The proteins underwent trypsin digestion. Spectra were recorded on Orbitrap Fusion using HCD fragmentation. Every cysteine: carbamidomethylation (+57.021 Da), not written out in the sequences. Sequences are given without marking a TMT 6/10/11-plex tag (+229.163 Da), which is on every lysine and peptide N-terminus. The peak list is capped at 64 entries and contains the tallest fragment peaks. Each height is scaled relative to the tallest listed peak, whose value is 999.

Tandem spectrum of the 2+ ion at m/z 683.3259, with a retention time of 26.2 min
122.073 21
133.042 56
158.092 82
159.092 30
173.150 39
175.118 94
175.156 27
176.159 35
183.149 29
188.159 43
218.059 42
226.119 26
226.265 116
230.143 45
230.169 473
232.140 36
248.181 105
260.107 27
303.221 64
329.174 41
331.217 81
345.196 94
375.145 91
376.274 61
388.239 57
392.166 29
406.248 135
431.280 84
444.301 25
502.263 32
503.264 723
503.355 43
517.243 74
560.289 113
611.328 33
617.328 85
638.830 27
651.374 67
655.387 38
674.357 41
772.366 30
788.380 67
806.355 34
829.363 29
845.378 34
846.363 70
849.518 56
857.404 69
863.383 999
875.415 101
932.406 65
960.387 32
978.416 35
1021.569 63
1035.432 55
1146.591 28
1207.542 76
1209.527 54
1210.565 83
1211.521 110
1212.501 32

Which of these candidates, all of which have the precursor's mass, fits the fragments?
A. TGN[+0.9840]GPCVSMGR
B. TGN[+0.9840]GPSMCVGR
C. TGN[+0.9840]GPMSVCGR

Best fit: C
b and y ion matches: 10 for A, 11 for B and 13 for C.

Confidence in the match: 99%
Explained peaks:
| m/z | ion |
|---|---|
| 133.042 | imm(C(cam)) |
| 158.092 | y1-NH3+ |
| 175.118 | y1+ |
| 218.059 | int. CG |
| 230.169 | intact tag |
| 232.140 | y2+ |
| 260.107 | int. VC |
| 303.221 | a1+ |
| 331.217 | b1+ |
| 375.145 | y3-NH3+ |
| 388.239 | b2+ |
| 392.166 | y3+ |
| 503.264 | b3+ |
| 560.289 | b4+ |
| 788.380 | b6+ |
| 806.355 | y7+ |
| 845.378 | y8-H2O+ |
| 846.363 | y8-NH3+ |
| 857.404 | b7-H2O+ |
| 863.383 | y8+ |
| 875.415 | b7+ |
| 960.387 | y9-H2O+ |
| 978.416 | y9+ |
| 1035.432 | y10+ |